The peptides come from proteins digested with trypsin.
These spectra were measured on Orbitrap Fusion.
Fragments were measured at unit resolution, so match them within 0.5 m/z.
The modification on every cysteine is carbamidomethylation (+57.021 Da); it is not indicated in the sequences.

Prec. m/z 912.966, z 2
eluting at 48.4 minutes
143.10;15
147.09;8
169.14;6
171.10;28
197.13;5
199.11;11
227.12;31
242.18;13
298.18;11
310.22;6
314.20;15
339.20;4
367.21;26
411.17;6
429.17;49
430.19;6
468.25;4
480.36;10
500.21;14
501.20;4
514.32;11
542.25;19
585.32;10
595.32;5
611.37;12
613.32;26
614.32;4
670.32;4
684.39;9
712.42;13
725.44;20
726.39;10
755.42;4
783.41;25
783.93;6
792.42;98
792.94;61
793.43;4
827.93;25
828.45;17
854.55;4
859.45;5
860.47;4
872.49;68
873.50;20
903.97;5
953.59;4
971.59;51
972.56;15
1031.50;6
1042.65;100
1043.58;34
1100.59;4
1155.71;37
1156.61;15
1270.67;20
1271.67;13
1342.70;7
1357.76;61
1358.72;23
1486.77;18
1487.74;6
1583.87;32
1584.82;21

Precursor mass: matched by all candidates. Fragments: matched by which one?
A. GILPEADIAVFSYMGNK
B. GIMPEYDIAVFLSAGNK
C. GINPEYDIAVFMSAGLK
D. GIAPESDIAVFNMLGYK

Candidate D, GIAPESDIAVFNMLGYK. Count of matched b and y ions: 3 for A, 3 for B, 3 for C and 25 for D.

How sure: 99%
Peak assignments:
- 1042.65: y9
- 792.42: y14(2+)
- 872.49: y7
- 1357.76: y12
- 971.59: y8
- 1155.71: y10
- 1043.58: y9 iso1
- 1583.87: y14
- 171.10: b2
- 367.21: y3
- 827.93: y15(2+)
- 783.41: b8
- 1358.72: y12 iso1
- 1584.82: y14 iso1
- 873.50: y7 iso1
- 725.44: y6
- 1270.67: y11
- 1486.77: y13
- 143.10: a2
- 1156.61: y10 iso1
- 972.56: y8 iso1
- 242.18: b3
- 1271.67: y11 iso1
- 611.37: y5
- 480.36: y4
- 726.39: y6 iso1
- 147.09: y1
- 1487.74: y13 iso1
- 310.22: y2
- 903.97: precursor-H2O(2+)
- 468.25: b5
- 670.32: b7
- 953.59: b10
- 1100.59: b11
- 339.20: b4
- 755.42: a8